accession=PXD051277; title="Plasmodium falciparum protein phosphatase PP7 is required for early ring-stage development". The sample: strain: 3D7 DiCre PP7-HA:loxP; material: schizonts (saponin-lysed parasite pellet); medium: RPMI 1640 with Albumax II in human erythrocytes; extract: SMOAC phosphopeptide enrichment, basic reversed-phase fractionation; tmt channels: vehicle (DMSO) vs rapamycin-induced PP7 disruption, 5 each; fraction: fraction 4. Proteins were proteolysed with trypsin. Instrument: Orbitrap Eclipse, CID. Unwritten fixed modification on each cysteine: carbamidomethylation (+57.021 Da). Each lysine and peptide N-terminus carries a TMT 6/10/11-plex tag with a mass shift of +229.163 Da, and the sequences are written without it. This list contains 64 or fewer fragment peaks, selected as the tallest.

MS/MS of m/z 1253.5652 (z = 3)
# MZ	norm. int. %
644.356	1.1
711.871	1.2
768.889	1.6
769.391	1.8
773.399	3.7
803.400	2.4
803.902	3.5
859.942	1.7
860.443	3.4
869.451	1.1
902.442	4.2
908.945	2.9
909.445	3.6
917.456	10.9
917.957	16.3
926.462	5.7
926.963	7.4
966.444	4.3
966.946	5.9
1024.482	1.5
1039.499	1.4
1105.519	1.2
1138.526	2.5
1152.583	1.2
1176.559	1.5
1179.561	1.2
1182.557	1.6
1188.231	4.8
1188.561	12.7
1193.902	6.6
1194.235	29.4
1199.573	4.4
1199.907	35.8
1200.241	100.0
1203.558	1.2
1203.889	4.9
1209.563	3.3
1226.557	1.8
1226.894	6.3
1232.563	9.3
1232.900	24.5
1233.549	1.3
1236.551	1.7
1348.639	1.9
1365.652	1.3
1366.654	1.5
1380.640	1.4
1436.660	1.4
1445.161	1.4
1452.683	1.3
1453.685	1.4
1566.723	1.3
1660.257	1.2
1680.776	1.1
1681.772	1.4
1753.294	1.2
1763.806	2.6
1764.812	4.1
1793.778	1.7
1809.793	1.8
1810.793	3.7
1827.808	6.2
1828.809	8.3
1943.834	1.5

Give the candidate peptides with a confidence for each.
NSNVEEHLRNNS[Phospho]IDM[Oxidation]NNSNINNYTNQQTR
Conf.: confident
Close rivals: -

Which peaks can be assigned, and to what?
b4 at 644.356, b10++ at 711.871, b11++ at 768.889, b11++ M+1 at 769.391, b5 at 773.399, b12-H3PO4++ at 803.400, b12-H3PO4++ M+1 at 803.902, b13-H3PO4++ at 859.942, b13-H3PO4++ M+1 at 860.443, b6 at 902.442, b14-H3PO4++ at 917.456, b14-H3PO4++ M+1 at 917.957, b14++ at 966.444, b14++ M+1 at 966.946, y8 at 1024.482, b7 at 1039.499, y9 at 1138.526, b8 at 1152.583, y11 at 1365.652, y11 M+1 at 1366.654, y12 at 1452.683, y12 M+1 at 1453.685, y13 at 1566.723, y14 at 1680.776, y14 M+1 at 1681.772, y15-CH4SO at 1763.806, y15-CH4SO M+1 at 1764.812, y15-H2O at 1809.793, y15-NH3 at 1810.793, y15 at 1827.808, y15 M+1 at 1828.809

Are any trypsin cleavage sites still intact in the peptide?
The enzyme failed to cut after R9, giving a count of 1.

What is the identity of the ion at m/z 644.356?
The annotation at m/z 644.356 is b4, which stands for the first 4 residues (NSNV), charge 1+.

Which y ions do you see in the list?
y8, y9, y11, y12, y13, y14 and y15.